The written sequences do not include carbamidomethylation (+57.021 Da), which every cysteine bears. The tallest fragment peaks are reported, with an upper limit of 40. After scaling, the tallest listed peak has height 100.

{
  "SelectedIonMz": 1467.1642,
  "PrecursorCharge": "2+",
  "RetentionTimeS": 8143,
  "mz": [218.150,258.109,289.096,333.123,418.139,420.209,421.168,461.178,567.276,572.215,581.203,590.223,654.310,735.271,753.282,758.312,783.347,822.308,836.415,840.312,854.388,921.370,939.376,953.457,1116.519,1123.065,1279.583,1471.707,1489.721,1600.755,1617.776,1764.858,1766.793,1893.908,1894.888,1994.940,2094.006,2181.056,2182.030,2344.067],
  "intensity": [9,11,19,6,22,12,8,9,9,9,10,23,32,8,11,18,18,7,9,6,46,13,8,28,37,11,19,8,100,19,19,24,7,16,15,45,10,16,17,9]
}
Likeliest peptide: TACQEYSVTEFQPLYYVAESFSDAK
ID confidence: confident, 99%
Formula: C132H189N29O45S; Theoretical neutral mass: 2932.3113 Da; Error: +0.9 ppm; Explained intensity: 85%; Backbone bonds with an ion: 18 of 24; Observed mass: 2932.314 Da
Peak identities: y2 at 218.150 | int. QE at 258.109 | int. CQ at 289.096 | b3 at 333.123 | int. CQE at 418.139 | y4 at 420.209 | int. QEY at 421.168 | b4 at 461.178 | y5 at 567.276 | b5-H2O at 572.215 | int. CQEY at 581.203 | b5 at 590.223 | y6 at 654.310 | b6-H2O at 735.271 | b6 at 753.282 | y7 at 783.347 | b7-H2O at 822.308 | b7 at 840.312 | y8 at 854.388 | b8-H2O at 921.370 | y9 at 953.457 | y10 at 1116.519 | y11 at 1279.583 | y13-H2O at 1471.707 | y13 at 1489.721 | y14-NH3 at 1600.755 | y14 at 1617.776 | y15 at 1764.858 | y17 at 1994.940 | y18 at 2094.006 | y19 at 2181.056

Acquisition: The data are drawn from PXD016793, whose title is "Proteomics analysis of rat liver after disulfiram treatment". Organism(s): Rattus norvegicus. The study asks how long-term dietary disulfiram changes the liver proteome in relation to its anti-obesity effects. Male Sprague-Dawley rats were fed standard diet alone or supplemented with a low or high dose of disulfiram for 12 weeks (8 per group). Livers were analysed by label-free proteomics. Experimental condition: strain: Sprague-Dawley; material: liver; treatment: disulfiram; dose: 100 mg/kg body weight; medium: standard diet; time: 12 weeks. The digest was prepared with trypsin. Acquisition: HCD on Q Exactive.